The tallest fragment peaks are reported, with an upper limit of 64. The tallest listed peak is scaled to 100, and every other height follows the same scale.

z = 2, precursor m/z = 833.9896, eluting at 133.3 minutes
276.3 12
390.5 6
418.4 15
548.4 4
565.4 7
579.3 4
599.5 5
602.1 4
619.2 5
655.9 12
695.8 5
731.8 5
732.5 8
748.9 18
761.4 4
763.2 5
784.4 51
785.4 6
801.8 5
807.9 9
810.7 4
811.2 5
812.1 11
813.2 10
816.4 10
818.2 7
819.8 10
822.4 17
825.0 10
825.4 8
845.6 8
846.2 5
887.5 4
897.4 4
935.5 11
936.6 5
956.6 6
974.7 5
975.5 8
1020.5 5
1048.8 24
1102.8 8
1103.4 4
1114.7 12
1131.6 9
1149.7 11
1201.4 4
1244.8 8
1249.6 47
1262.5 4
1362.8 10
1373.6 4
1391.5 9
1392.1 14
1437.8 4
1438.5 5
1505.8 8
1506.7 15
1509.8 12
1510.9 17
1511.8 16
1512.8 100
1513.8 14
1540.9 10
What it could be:
1) (tmtpro)-LFQELLTLETR (99%)
Chemical formula: C70[13C]7H128N16[15N]2O22 | Theoretical neutral mass: 1665.9626 Da | Mass error: +1.2 ppm | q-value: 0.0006 | Organism: Mus musculus | Residues whose order the peaks leave open: L8-E9, T10-R11
Marked peaks: y2 276.3, a1 390.5, b1 418.4, b2-NH3 548.4, b2 565.4, y5 619.2, y6 732.5, b4 822.4, precursor-H2O^2 825.0, y7 845.6, b5 935.5, b5 M+1 936.6, y8-H2O 956.6, y8 974.7, b6 1048.8, y9 1102.8, b7-H2O 1131.6, b7 1149.7, b8-H2O 1244.8, y10 1249.6, b9 1392.1

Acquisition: Sample source (organism): Mus musculus. Sample conditions: material: retina; mixed conditions: nine mouse strains at 4, 12 and 18 months, both sexes, plus pooled carrier channel. Peptides were produced with trypsin as the protease. Fragment spectra were generated by CID and measured on Orbitrap Eclipse. Fragment m/z values are accurate only to about 0.5.